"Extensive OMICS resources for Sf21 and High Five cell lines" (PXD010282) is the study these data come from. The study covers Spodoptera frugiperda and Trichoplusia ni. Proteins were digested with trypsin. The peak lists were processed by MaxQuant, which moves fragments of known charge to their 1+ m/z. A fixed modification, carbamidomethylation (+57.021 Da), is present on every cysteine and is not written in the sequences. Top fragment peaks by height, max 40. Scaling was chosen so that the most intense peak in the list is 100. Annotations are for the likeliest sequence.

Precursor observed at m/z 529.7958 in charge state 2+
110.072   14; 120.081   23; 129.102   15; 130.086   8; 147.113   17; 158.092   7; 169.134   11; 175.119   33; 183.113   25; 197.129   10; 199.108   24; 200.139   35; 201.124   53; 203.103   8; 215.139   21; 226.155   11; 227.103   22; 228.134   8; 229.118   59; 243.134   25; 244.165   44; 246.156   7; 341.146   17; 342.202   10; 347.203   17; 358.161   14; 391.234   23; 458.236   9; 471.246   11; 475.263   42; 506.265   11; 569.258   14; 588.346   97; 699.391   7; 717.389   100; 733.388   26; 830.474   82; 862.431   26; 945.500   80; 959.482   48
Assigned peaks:
175.119,y1
246.156,y2
347.203,y3
475.263,y4
588.346,y5
717.389,y6
830.474,y7
945.500,y8
229.118,b2
342.202,b3
471.246,b4
158.092,y1-17
458.236,y4-17
201.124,a2
215.139,IE-28 internal
243.134,IE internal
358.161,DIE internal
First choice: IDIEIQTAR
Estimated confidence: high
Competing matches: n/a
Modifications: none
Matched intensity: 60%
Backbone bonds with an ion: 8 of 8
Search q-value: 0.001
Measured neutral mass: 1057.577 Da